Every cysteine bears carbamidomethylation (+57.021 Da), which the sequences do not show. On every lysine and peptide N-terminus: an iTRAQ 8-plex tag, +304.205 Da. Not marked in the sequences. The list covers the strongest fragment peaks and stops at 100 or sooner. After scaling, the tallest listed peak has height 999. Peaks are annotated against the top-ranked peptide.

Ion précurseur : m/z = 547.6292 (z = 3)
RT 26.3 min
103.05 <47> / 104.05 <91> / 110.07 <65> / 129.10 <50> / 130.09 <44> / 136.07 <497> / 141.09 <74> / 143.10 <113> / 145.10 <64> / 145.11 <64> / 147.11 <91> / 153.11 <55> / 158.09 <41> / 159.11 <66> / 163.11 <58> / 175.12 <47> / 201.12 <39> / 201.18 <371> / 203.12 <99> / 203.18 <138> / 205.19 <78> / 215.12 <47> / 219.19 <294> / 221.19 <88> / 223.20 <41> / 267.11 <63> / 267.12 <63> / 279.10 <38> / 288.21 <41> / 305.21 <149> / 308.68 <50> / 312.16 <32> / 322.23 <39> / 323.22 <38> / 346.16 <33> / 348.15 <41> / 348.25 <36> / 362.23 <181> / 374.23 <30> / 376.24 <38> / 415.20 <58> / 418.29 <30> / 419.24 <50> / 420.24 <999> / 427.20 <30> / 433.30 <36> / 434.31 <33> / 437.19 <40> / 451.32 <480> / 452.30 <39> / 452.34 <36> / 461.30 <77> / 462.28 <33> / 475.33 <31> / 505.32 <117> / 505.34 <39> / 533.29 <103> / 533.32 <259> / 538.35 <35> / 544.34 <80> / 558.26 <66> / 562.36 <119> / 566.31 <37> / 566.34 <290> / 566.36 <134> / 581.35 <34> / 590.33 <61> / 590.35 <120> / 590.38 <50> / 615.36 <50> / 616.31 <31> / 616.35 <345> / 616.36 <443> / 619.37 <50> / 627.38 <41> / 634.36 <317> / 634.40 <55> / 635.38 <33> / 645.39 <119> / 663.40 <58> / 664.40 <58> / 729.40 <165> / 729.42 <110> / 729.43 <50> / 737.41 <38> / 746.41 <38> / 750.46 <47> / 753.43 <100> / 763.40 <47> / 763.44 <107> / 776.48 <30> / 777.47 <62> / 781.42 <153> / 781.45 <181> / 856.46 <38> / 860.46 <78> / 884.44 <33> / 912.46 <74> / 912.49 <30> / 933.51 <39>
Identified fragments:
imm. M 104.05
imm. Y 136.07
tag ion 305.21
b1 420.24
y1 451.32
a2 505.34
b2 533.32
y2 566.34
b3-H2O 616.36
b3 634.36
y3 729.42
b4-H2O 763.44
b4 781.45
y4 860.46
b5 912.49
Potential peptides:
- DLTFMYDK, 99%
Modified residues: only the fixed ones | Precursor mass error: -5.1 ppm

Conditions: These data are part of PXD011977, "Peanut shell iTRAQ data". The sample was prepared from Arachis hypogaea. Sample details: run type: fraction series; material: shell; extract: high-pH reversed-phase peptide fraction; itraq channels: mixed treatment conditions. Enzyme used for proteolysis: trypsin. Instrument: TripleTOF 5600.